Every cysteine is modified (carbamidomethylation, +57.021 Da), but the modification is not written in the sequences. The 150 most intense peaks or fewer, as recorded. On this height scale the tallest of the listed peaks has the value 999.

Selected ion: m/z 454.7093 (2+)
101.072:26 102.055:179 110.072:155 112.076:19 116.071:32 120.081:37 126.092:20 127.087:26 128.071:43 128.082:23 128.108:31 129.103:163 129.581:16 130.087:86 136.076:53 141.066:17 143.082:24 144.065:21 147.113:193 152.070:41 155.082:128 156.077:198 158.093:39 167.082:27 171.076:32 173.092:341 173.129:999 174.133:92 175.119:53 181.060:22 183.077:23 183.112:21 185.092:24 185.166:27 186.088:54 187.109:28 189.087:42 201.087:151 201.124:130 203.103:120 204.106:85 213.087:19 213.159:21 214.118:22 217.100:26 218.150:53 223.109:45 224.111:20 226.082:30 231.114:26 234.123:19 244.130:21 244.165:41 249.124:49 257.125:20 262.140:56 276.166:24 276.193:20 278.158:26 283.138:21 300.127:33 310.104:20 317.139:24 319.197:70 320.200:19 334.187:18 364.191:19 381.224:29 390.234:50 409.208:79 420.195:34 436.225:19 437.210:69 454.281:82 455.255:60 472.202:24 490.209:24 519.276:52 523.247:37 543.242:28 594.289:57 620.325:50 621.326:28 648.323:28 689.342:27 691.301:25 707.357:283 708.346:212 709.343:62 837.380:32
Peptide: AENANFDK, high
Theoretical neutral mass: 907.4036 Da
Explained intensity: 25%
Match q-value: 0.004
Residues the ladder does not order: none
Peak identities: 102.055 [imm. E], 120.081 [imm. F], 129.103 [y1-H2O], 130.087 [y1-NH3], 147.113 [y1], 173.092 [a2], 183.077 [b2-H2O], 201.087 [b2], 244.130 [y2-H2O], 262.140 [y2], 409.208 [y3], 523.247 [y4], 594.289 [y5], 691.301 [y6-NH3], 837.380 [y7]

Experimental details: Protein digestion was performed with trypsin. Spectra from Q Exactive HF, fragmentation method HCD.